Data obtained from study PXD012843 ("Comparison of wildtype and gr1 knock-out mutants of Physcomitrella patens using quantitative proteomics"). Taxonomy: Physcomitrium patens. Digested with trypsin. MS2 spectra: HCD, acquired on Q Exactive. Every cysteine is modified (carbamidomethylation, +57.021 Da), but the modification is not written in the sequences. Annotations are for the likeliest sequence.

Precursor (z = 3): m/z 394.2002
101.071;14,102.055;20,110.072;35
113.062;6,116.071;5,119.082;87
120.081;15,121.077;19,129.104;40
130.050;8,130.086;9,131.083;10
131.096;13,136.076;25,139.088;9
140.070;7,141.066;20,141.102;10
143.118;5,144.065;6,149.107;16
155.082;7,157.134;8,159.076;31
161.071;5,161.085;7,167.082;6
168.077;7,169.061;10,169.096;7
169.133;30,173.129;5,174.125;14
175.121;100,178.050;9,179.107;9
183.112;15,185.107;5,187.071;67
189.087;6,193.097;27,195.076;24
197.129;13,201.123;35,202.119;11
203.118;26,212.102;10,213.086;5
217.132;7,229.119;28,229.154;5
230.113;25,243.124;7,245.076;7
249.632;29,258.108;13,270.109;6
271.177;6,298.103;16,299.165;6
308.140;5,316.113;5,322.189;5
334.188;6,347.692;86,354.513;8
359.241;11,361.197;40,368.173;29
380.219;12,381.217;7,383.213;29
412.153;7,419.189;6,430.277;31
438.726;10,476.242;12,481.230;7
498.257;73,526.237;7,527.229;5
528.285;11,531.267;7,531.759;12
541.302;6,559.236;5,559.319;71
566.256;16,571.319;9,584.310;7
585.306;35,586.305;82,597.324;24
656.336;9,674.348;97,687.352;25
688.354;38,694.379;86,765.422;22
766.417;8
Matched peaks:
- y1, 175.121
- y2, 361.197
- y3, 498.257
- y3 2+, 249.632
- y4, 597.324
- y4 2+, 299.165
- y5, 694.379
- y5 2+, 347.692
- y6, 765.422
- y6 2+, 383.213
- y8 2+, 476.242
- b2, 230.113
- y3-NH3, 481.230
- y7-H2O 2+, 438.726
- y9-H2O 2+, 531.267
- y9-NH3 2+, 531.759
- b2-H2O, 212.102
- b2-NH3, 213.086
- b3-NH3, 270.109
- b6-H2O, 566.256
- a2, 202.119
- int. GEA, 258.108
- int. PVH, 334.188
- immonium Q, 101.071
- immonium E, 102.055
- immonium H, 110.072
ID: TQGEAPVHWR
Conf.: very strong
Modified residues: none | Chemical formula: C52H77N17O15 | Monoisotopic mass: 1179.5785 Da | Matched intensity: 35% | Protein: glycerate dehydrogenase (LOC112272755, A9U188) | Measured neutral mass: 1179.579 Da | Order not shown by the fragments: T1-Q2, G3-E4